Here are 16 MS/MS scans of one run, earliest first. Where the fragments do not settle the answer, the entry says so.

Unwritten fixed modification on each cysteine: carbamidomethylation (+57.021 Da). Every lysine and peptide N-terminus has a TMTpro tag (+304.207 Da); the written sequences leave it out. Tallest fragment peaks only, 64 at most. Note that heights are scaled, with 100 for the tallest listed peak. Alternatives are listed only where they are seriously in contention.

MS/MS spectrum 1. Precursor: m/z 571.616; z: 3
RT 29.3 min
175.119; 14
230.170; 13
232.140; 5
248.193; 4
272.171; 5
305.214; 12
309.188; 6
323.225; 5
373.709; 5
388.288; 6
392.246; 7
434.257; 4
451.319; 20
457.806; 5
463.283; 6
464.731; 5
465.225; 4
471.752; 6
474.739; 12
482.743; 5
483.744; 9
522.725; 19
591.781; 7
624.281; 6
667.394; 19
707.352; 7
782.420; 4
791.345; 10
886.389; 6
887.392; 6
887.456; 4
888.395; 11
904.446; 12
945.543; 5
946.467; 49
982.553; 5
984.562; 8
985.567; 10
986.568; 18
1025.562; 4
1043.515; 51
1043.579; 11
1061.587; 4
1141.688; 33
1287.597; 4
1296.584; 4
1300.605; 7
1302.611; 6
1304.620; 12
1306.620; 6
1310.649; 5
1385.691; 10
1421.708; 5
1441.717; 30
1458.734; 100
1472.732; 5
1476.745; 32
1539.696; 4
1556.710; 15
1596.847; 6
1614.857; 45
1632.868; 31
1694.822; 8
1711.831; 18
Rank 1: SRS[Phospho]ESDSEK (strong)
Molecular formula: C54[13C]14H116N15[15N]4O29P
Order not shown by the fragments: R2-S5, S7-E8
Peak labels:
m/z 451.319: y1+
m/z 667.394: y3+
m/z 782.420: y4+
m/z 392.246: b1+
m/z 309.188: b3-H3PO4++
m/z 373.709: b4-H3PO4++
m/z 474.739: b6-H3PO4++
m/z 305.214: cleaved tag

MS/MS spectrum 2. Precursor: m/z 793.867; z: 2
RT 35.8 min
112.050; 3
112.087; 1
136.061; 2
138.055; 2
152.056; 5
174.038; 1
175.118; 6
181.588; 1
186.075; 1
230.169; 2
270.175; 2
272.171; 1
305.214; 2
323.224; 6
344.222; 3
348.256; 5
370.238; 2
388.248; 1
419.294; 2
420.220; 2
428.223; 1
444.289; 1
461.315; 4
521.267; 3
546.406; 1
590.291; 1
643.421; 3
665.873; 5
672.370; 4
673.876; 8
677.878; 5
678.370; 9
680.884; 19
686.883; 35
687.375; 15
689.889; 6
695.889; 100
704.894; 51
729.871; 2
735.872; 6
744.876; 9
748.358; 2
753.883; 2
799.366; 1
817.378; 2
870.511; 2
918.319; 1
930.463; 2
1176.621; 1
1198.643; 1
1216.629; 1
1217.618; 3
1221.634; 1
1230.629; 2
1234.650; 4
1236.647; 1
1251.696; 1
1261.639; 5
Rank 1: RLS[Phospho]ASS[Phospho]TGSTR (moderate); else RLS[Phospho]AS[Phospho]STGSTR (very weak)
These differ only in where the modification sits.
Peak labels (best match):
m/z 175.118: y1+
m/z 420.220: y4+
m/z 521.267: y5+
m/z 461.315: b1+
m/z 590.291: y6-H3PO4+
m/z 748.358: y8-H3PO4+
m/z 643.421: b3-H3PO4+
m/z 546.406: a2+
m/z 744.876: parent-H3PO4++
m/z 112.087: imm(R-NH3)
m/z 305.214: cleaved tag

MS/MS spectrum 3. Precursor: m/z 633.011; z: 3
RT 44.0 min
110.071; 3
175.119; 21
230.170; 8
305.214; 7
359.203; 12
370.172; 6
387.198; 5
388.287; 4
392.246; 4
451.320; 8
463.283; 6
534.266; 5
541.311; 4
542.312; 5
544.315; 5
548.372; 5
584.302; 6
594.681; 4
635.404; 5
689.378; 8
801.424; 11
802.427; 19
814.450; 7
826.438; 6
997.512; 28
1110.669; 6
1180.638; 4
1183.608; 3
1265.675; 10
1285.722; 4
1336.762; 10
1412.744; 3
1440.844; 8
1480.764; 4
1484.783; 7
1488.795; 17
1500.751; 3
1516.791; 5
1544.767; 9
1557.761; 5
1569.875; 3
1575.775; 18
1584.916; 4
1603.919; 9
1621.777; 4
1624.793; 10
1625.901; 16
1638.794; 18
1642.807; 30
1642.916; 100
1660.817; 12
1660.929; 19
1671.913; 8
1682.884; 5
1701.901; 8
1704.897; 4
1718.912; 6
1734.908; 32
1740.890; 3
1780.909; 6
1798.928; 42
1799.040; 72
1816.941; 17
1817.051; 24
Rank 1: SAPEHLKS[Phospho]PSR (strong)
Molecular formula: C67[13C]14H136N19[15N]4O26P
Order not shown by the fragments: P3-E4, L6-S8, P9-S10
Peak labels:
m/z 175.119: y1+
m/z 359.203: y3+
m/z 392.246: b1+
m/z 463.283: b2+
m/z 689.378: b4+
m/z 826.438: b5+
m/z 1110.669: y7-H3PO4+
m/z 1336.762: y9-H3PO4+
m/z 1440.844: b8-H3PO4+
m/z 1704.897: b10-H2O+
m/z 110.071: imm(H)
m/z 305.214: cleaved tag

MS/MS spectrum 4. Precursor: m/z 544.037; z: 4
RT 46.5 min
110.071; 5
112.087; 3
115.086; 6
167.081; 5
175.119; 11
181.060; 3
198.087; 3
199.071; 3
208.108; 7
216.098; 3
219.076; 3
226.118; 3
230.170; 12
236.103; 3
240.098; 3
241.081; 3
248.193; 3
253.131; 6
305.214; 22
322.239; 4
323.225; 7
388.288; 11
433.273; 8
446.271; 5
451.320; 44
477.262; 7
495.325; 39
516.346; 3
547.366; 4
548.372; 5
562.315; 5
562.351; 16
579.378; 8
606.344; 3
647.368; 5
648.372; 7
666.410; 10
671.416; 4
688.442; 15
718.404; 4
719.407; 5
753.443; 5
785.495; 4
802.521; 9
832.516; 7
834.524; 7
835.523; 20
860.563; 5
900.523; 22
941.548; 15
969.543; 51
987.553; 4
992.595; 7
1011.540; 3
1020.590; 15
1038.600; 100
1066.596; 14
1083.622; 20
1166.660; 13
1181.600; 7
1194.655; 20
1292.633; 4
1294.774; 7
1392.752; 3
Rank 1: RLNPDS[Phospho]PQQSSQK (very strong)
Molecular formula: C76[13C]14H152N23[15N]4O32P
Order not shown by the fragments: R1-N3, S6-Q8
Peak labels:
m/z 451.320: y1+
m/z 579.378: y2+
m/z 666.410: y3+
m/z 753.443: y4+
m/z 688.442: b3+
m/z 785.495: b4+
m/z 900.523: b5+
m/z 1292.633: b8+
m/z 562.351: y2-NH3+
m/z 671.416: b3-NH3+
m/z 969.543: b6-H3PO4+
m/z 1066.596: b7-H3PO4+
m/z 1194.655: b8-H3PO4+
m/z 112.087: imm(R-NH3)
m/z 305.214: cleaved tag

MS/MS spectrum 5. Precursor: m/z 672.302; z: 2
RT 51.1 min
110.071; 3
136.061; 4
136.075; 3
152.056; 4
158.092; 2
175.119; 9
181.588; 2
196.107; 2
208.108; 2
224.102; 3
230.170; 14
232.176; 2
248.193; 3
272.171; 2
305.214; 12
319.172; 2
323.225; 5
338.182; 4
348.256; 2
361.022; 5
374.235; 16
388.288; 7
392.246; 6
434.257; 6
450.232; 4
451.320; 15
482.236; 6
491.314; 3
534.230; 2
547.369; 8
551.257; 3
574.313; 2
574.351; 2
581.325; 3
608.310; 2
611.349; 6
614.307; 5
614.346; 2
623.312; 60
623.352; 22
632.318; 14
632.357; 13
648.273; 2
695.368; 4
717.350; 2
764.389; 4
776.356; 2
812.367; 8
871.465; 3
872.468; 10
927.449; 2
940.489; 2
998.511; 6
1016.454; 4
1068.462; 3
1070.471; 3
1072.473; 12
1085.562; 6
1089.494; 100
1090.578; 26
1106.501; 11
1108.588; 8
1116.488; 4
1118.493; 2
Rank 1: EFNS[Phospho]YGSR (very strong)
Molecular formula: C49[13C]7H84N13[15N]2O21P
Order not shown by the fragments: G6-S7
Peak labels:
m/z 175.119: y1+
m/z 319.172: y3+
m/z 482.236: y4+
m/z 434.257: b1+
m/z 581.325: b2+
m/z 695.368: b3+
m/z 158.092: y1-NH3+
m/z 551.257: y5-H3PO4+
m/z 812.367: y7-H3PO4+
m/z 764.389: b4-H3PO4+
m/z 927.449: b5-H3PO4+
m/z 623.312: parent-H3PO4++
m/z 136.075: imm(Y)
m/z 305.214: cleaved tag

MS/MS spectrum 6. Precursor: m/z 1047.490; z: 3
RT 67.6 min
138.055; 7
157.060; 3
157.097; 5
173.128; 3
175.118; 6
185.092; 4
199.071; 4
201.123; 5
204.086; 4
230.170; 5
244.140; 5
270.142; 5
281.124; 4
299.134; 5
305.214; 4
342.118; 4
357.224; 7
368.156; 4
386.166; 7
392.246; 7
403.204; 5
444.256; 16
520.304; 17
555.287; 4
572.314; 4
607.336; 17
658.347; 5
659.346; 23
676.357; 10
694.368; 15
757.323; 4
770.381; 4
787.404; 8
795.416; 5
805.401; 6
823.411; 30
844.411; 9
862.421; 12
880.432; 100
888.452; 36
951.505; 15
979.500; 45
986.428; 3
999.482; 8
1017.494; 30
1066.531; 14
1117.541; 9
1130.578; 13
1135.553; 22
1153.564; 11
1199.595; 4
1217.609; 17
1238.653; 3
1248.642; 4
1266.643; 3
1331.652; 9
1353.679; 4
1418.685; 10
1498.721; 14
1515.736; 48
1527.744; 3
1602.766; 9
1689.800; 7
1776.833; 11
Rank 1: SQSSEGVSSLSSSPSNSLETQSQSLS[Phospho]R (very strong)
Molecular formula: C116[13C]7H208N35[15N]2O56P
Order not shown by the fragments: P14-E19, T20-Q21, S22-L25
Peak labels:
m/z 175.118: y1+
m/z 342.118: y2+
m/z 757.323: y6+
m/z 986.428: y8+
m/z 392.246: b1+
m/z 520.304: b2+
m/z 607.336: b3+
m/z 694.368: b4+
m/z 823.411: b5+
m/z 880.432: b6+
m/z 979.500: b7+
m/z 1066.531: b8+
m/z 1153.564: b9+
m/z 1266.643: b10+
m/z 1353.679: b11+
m/z 1527.744: b13+
m/z 244.140: y2-H3PO4+
m/z 357.224: y3-H3PO4+
m/z 444.256: y4-H3PO4+
m/z 572.314: y5-H3PO4+
m/z 659.346: y6-H3PO4+
m/z 787.404: y7-H3PO4+
m/z 888.452: y8-H3PO4+
m/z 1017.494: y9-H3PO4+
m/z 1130.578: y10-H3PO4+
m/z 1217.609: y11-H3PO4+
m/z 1331.652: y12-H3PO4+
m/z 1418.685: y13-H3PO4+
m/z 1515.736: y14-H3PO4+
m/z 1602.766: y15-H3PO4+
m/z 1689.800: y16-H3PO4+
m/z 1776.833: y17-H3PO4+
m/z 676.357: b4-H2O+
m/z 805.401: b5-H2O+
m/z 862.421: b6-H2O+
m/z 1135.553: b9-H2O+
m/z 1248.642: b10-H2O+
m/z 795.416: a5+
m/z 951.505: a7+
m/z 1238.653: a10+
m/z 157.097: GV internal
m/z 173.128: SL-CO internal
m/z 185.092: SP internal
m/z 201.123: SL internal
m/z 281.124: PSN-H2O internal
m/z 299.134: PSN internal
m/z 386.166: SPSN internal
m/z 305.214: cleaved tag

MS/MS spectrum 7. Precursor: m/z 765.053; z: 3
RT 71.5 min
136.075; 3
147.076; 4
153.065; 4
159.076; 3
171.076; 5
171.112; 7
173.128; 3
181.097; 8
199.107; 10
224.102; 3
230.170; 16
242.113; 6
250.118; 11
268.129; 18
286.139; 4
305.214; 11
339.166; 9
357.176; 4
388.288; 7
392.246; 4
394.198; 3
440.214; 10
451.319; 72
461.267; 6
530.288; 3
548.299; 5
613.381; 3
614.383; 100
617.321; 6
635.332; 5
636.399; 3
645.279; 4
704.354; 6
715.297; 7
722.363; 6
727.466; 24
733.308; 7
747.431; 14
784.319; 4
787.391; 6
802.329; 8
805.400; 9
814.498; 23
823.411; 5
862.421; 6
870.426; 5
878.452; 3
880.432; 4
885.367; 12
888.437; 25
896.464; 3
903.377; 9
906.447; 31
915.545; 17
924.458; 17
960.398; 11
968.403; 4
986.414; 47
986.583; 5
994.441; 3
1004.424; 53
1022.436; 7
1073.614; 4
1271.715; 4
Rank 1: SS[Phospho]SSSTTPTSATSLYK (moderate); else SSS[Phospho]SSTTPTSATSLYK (very weak)
These differ only in where the modification sits.
Peak labels (best match):
m/z 451.319: y1+
m/z 614.383: y2+
m/z 727.466: y3+
m/z 814.498: y4+
m/z 915.545: y5+
m/z 986.583: y6+
m/z 1073.614: y7+
m/z 1271.715: y9+
m/z 392.246: b1+
m/z 733.308: b4+
m/z 1022.436: b7+
m/z 461.267: b2-H3PO4+
m/z 548.299: b3-H3PO4+
m/z 635.332: b4-H3PO4+
m/z 715.297: b4-H2O+
m/z 722.363: b5-H3PO4+
m/z 802.329: b5-H2O+
m/z 823.411: b6-H3PO4+
m/z 903.377: b6-H2O+
m/z 924.458: b7-H3PO4+
m/z 1004.424: b7-H2O+
m/z 994.441: a7+
m/z 159.076: SA internal
m/z 171.112: TP-CO internal
m/z 181.097: TP-H2O internal
m/z 199.107: TP internal
m/z 268.129: PTS-H2O internal
m/z 286.139: PTS internal
m/z 357.176: PTSA internal
m/z 136.075: imm(Y)
m/z 305.214: cleaved tag

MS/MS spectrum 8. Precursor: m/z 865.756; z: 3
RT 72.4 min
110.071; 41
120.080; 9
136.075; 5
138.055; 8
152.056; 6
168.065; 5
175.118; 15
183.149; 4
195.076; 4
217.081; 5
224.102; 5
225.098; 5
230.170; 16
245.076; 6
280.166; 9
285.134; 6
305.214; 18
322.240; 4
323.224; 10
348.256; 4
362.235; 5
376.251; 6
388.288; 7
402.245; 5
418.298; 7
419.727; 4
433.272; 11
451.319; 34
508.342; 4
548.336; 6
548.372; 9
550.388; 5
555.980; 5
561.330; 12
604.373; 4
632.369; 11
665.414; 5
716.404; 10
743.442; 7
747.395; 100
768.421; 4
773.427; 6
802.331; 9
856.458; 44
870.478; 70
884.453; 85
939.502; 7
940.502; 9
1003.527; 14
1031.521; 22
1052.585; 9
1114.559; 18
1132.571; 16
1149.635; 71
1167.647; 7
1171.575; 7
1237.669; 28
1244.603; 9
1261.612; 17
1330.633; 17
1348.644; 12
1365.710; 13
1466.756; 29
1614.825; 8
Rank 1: GAQADHFTESPLS[Phospho]PGSQVQVR (very strong)
Molecular formula: C102[13C]7H173N30[15N]2O39P
Order not shown by the fragments: P11-S13, S16-V18, Q19-V20
Peak labels:
m/z 175.118: y1+
m/z 402.245: y3+
m/z 716.404: y6+
m/z 773.427: y7+
m/z 870.478: y8+
m/z 362.235: b1+
m/z 433.272: b2+
m/z 561.330: b3+
m/z 632.369: b4+
m/z 747.395: b5+
m/z 884.453: b6+
m/z 1031.521: b7+
m/z 1132.571: b8+
m/z 1261.612: b9+
m/z 1348.644: b10+
m/z 939.502: y9-H3PO4+
m/z 1052.585: y10-H3PO4+
m/z 1149.635: y11-H3PO4+
m/z 1365.710: y13-H3PO4+
m/z 1466.756: y14-H3PO4+
m/z 1114.559: b8-H2O+
m/z 1330.633: b10-H2O+
m/z 604.373: a4+
m/z 856.458: a6+
m/z 1003.527: a7+
m/z 217.081: ES internal
m/z 285.134: HF internal
m/z 110.071: imm(H)
m/z 120.080: imm(F)
m/z 305.214: cleaved tag

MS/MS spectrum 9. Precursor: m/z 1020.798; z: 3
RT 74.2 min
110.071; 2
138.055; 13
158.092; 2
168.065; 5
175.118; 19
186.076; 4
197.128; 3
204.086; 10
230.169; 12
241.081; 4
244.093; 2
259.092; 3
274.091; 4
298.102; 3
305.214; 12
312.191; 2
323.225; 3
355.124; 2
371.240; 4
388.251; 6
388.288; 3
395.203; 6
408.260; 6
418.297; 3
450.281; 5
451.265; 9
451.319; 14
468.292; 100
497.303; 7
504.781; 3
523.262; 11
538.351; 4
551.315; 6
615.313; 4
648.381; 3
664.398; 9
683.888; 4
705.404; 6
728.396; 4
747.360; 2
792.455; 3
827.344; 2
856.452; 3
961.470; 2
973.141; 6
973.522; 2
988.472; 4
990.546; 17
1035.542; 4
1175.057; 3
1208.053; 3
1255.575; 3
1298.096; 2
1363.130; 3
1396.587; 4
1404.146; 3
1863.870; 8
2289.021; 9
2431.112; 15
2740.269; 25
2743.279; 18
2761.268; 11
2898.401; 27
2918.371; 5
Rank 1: M[Oxidation]YLQQDELEEEEDERGPT[Phospho]PPVR (strong)
Molecular formula: C120[13C]7H200N31[15N]2O50PS
Order not shown by the fragments: M1-Y2, Q5-T18, P20-V21
Peak labels:
m/z 175.118: y1+
m/z 371.240: y3+
m/z 468.292: y4+
m/z 615.313: b2+
m/z 728.396: b3+
m/z 856.452: b4+
m/z 158.092: y1-NH3+
m/z 450.281: y4-H2O+
m/z 451.265: y4-NH3+
m/z 648.381: y6-H3PO4+
m/z 705.404: y7-H3PO4+
m/z 990.546: y9-H3PO4+
m/z 1863.870: y16-H3PO4+
m/z 551.315: b2-CH4SO+
m/z 664.398: b3-CH4SO+
m/z 792.455: b4-CH4SO+
m/z 1035.542: b6-CH4SO+
m/z 305.214: cleaved tag

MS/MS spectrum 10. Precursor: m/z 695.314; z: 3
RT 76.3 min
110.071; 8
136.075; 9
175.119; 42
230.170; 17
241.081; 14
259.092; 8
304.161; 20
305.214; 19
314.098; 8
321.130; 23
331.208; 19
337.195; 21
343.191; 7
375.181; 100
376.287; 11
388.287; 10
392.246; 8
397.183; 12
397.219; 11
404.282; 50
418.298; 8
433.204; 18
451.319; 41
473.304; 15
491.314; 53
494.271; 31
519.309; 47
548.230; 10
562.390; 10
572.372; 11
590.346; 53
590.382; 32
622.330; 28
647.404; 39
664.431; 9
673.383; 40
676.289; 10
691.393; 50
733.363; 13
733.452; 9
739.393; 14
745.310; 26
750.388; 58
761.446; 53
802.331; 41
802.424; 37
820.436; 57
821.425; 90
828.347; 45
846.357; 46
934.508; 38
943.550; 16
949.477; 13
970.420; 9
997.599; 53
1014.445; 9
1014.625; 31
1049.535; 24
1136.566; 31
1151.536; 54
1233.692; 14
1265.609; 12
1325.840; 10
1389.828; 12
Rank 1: VSVGNLS[Phospho]VTS[Phospho]QDEER (strong)
Molecular formula: C73[13C]7H137N21[15N]2O37P2
Order not shown by the fragments: L6-S10
Peak labels:
m/z 175.119: y1+
m/z 304.161: y2+
m/z 433.204: y3+
m/z 548.230: y4+
m/z 676.289: y5+
m/z 404.282: b1+
m/z 491.314: b2+
m/z 590.382: b3+
m/z 647.404: b4+
m/z 761.446: b5+
m/z 745.310: y6-H3PO4+
m/z 846.357: y7-H3PO4+
m/z 473.304: b2-H2O+
m/z 572.372: b3-H2O+
m/z 943.550: b7-H3PO4+
m/z 376.287: a1+
m/z 562.390: a3+
m/z 733.452: a5+
m/z 305.214: cleaved tag
Likely co-fragmented peptide: VDATEESDLAQQYGVR (3+), giving y3+ 331.208, y4+ 494.271, b2+ 519.309, b3+ 590.346, y5+ 622.330, b4+ 691.393, y6+ 750.388, b5+ 820.436, y7+ 821.425, y8+ 934.508, b6+ 949.477, y9+ 1049.535, y10+ 1136.566, b8+ 1151.536, y11+ 1265.609

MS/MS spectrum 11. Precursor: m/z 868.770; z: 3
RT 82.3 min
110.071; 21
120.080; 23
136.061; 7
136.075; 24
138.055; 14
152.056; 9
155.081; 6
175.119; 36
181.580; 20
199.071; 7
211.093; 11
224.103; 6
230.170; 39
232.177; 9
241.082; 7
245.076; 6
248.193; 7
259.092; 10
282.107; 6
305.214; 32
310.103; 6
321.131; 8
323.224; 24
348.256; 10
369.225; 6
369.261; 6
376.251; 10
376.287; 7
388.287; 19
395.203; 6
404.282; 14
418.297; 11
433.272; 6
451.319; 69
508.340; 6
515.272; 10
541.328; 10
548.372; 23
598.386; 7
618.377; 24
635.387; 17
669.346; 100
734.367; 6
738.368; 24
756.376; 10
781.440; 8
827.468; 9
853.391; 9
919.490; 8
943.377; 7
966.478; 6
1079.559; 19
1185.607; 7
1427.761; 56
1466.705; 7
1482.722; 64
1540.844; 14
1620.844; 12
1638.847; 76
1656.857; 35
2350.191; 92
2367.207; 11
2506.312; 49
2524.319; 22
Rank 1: KTNESGSDLLDS[Phospho]PGGPWR (very strong)
Molecular formula: C97[13C]14H177N26[15N]4O39P
Order not shown by the fragments: T2-E4, S5-D8, D11-S12, P13-G14, G15-W17
Peak labels:
m/z 175.119: y1+
m/z 515.272: y4+
m/z 669.346: y6+
m/z 369.261: b1++
m/z 541.328: b4++
m/z 1427.761: b8+
m/z 1540.844: b9+
m/z 827.468: b10++
m/z 738.368: y7-H3PO4+
m/z 853.391: y8-H3PO4+
m/z 966.478: y9-H3PO4+
m/z 1079.559: y10-H3PO4+
m/z 919.490: b12-H3PO4++
m/z 305.214: cleaved tag

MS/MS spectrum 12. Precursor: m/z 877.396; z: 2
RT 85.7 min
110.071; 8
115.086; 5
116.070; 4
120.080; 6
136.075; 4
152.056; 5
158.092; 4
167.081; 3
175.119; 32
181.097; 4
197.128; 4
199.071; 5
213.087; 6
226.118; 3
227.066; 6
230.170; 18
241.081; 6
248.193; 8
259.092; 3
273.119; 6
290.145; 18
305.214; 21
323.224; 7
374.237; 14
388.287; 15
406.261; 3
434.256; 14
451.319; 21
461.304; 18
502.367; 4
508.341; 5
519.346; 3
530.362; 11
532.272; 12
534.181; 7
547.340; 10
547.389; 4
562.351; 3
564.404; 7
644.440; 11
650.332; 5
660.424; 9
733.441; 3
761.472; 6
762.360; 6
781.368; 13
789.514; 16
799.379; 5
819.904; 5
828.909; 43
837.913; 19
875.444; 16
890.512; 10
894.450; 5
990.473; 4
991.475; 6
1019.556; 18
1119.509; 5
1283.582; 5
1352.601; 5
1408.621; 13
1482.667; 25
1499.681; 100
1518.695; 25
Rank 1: S[Phospho]YEDLTELEDR (very strong)
Molecular formula: C65[13C]7H114N15[15N]2O31P
Order not shown by the fragments: S1-Y2, T6-E7, L8-E9
Peak labels:
m/z 175.119: y1+
m/z 290.145: y2+
m/z 532.272: y4+
m/z 762.360: y6+
m/z 875.444: y7+
m/z 990.473: y8+
m/z 1119.509: y9+
m/z 158.092: y1-NH3+
m/z 273.119: y2-NH3+
m/z 781.368: b4-H3PO4+
m/z 894.450: b5-H3PO4+
m/z 136.075: imm(Y)
m/z 305.214: cleaved tag

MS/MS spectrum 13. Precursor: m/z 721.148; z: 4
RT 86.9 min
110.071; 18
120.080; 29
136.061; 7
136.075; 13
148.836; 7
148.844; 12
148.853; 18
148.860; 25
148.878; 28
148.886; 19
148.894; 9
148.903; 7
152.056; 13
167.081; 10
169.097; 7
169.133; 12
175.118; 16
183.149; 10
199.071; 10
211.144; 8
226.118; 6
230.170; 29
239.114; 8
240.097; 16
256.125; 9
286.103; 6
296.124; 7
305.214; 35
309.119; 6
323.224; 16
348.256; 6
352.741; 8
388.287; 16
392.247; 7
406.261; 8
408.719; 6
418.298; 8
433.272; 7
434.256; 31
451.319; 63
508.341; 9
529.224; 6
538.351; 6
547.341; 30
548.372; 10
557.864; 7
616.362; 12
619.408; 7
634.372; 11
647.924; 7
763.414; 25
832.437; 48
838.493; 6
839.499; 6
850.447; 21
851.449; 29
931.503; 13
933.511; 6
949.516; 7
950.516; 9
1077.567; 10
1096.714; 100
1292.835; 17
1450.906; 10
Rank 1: ELSESVQQQSAPVPLIS[Phospho]PKR (very strong)
Molecular formula: C111[13C]14H212N29[15N]4O41P
Order not shown by the fragments: Q8-S17, P18-K19
Peak labels:
m/z 175.118: y1+
m/z 352.741: y3++
m/z 434.256: b1+
m/z 547.341: b2+
m/z 634.372: b3+
m/z 763.414: b4+
m/z 850.447: b5+
m/z 949.516: b6+
m/z 1077.567: b7+
m/z 1096.714: y7-H3PO4+
m/z 1292.835: y9-H3PO4+
m/z 1450.906: y11-H3PO4+
m/z 616.362: b3-H2O+
m/z 832.437: b5-H2O+
m/z 931.503: b6-H2O+
m/z 406.261: a1+
m/z 305.214: cleaved tag

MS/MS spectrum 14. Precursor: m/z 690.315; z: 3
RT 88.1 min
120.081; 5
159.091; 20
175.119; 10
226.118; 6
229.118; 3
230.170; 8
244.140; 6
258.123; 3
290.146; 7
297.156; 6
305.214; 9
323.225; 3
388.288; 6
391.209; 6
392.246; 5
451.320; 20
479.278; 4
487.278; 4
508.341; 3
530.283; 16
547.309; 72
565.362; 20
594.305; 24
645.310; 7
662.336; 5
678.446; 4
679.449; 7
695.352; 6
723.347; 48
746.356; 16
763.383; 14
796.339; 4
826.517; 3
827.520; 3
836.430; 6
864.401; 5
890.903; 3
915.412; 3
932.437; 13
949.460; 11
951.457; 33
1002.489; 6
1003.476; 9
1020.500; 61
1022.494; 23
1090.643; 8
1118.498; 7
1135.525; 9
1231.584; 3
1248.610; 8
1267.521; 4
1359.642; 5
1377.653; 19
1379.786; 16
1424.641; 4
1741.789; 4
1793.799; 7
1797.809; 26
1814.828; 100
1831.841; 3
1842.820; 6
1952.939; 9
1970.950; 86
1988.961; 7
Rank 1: SSDELDAWTDFRS[Phospho]R (very strong)
Molecular formula: C79[13C]7H131N22[15N]2O33P
Order not shown by the fragments: W8-D10, F11-S13
Peak labels:
m/z 175.119: y1+
m/z 392.246: b1+
m/z 479.278: b2+
m/z 594.305: b3+
m/z 723.347: b4+
m/z 836.430: b5+
m/z 951.457: b6+
m/z 1022.494: b7+
m/z 1424.641: b10+
m/z 244.140: y2-H3PO4+
m/z 547.309: y4-H3PO4+
m/z 662.336: y5-H3PO4+
m/z 763.383: y6-H3PO4+
m/z 949.460: y7-H3PO4+
m/z 1020.500: y8-H3PO4+
m/z 1135.525: y9-H3PO4+
m/z 1248.610: y10-H3PO4+
m/z 1377.653: y11-H3PO4+
m/z 695.352: a4+
m/z 229.118: LD internal
m/z 258.123: AW internal
m/z 120.081: imm(F)
m/z 159.091: imm(W)
m/z 305.214: cleaved tag

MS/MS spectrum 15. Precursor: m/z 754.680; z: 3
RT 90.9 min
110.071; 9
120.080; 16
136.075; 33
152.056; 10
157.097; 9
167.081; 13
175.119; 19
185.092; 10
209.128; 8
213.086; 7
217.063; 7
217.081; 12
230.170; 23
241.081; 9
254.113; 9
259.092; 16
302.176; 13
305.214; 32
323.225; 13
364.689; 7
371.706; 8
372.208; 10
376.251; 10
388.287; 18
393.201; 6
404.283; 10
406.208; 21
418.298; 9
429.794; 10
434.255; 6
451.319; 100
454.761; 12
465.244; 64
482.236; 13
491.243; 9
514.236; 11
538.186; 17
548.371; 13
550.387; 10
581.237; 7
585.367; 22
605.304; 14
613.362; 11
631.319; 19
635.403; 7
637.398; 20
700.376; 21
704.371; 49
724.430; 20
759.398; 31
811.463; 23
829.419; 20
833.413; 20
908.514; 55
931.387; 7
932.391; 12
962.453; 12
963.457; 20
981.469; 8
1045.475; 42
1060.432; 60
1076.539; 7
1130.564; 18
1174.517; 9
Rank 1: CPS[Phospho]PTM[Oxidation]S[Phospho]LPSSWK (strong); else CPS[Phospho]PT[Phospho]M[Oxidation]SLPSSWK (very weak)
These differ only in where the modification sits.
Molecular formula: C80[13C]14H152N18[15N]4O33P2S2
Order not shown by the fragments: P2-L8
Peak labels (best match):
m/z 451.319: y1+
m/z 637.398: y2+
m/z 724.430: y3+
m/z 811.463: y4+
m/z 908.514: y5+
m/z 454.761: y5++
m/z 465.244: b1+
m/z 631.319: b3-H3PO4+
m/z 829.419: b5-H3PO4+
m/z 305.214: cleaved tag

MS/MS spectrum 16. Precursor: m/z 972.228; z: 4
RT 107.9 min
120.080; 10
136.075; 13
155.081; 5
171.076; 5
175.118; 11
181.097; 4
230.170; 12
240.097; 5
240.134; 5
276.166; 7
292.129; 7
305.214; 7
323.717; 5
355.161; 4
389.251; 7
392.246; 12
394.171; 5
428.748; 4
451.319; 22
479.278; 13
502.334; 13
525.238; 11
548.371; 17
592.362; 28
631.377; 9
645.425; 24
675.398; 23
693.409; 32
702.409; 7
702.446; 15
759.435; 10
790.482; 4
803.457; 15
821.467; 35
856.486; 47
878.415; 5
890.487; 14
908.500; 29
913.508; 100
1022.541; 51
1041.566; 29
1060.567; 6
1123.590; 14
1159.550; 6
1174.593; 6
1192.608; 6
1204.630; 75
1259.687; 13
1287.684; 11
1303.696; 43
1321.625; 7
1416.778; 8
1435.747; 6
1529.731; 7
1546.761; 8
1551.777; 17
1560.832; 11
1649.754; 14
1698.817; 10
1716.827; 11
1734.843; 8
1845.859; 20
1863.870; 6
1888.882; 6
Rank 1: SSLTQSNTS[Phospho]LGSDSTLSSTSGSLVYQGPGAELLTR (very weak); else SSLTQSNTSLGS[Phospho]DSTLSSTSGSLVYQGPGAELLTR (very weak); else SSLTQSNTSLGSDS[Phospho]TLSSTSGSLVYQGPGAELLTR (very weak); else SSLTQSNTSLGSDSTLS[Phospho]STSGSLVYQGPGAELLTR (very weak)
These differ only in where the modification sits.
Peak labels (best match):
m/z 175.118: y1+
m/z 276.166: y2+
m/z 389.251: y3+
m/z 502.334: y4+
m/z 631.377: y5+
m/z 702.409: y6+
m/z 759.435: y7+
m/z 856.486: y8+
m/z 428.748: y8++
m/z 913.508: y9+
m/z 1041.566: y10+
m/z 1204.630: y11+
m/z 1303.696: y12+
m/z 1416.778: y13+
m/z 1560.832: y15+
m/z 392.246: b1+
m/z 479.278: b2+
m/z 592.362: b3+
m/z 693.409: b4+
m/z 821.467: b5+
m/z 908.500: b6+
m/z 1022.541: b7+
m/z 1123.590: b8+
m/z 675.398: b4-H2O+
m/z 803.457: b5-H2O+
m/z 890.487: b6-H2O+
m/z 1192.608: b9-H3PO4+
m/z 155.081: GP internal
m/z 292.129: YQ internal
m/z 355.161: PGAE internal
m/z 136.075: imm(Y)
m/z 305.214: cleaved tag

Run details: The specimen is from Mus musculus. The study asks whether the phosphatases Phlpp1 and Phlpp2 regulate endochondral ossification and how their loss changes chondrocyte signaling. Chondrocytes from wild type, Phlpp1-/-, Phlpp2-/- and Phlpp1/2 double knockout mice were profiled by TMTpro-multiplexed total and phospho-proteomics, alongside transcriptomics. Conditions of this sample: material: chondrocytes; extract: phosphopeptide enriched (Fe-NTA); fraction: 11. The sample was digested using trypsin. Run on Orbitrap Fusion Lumos.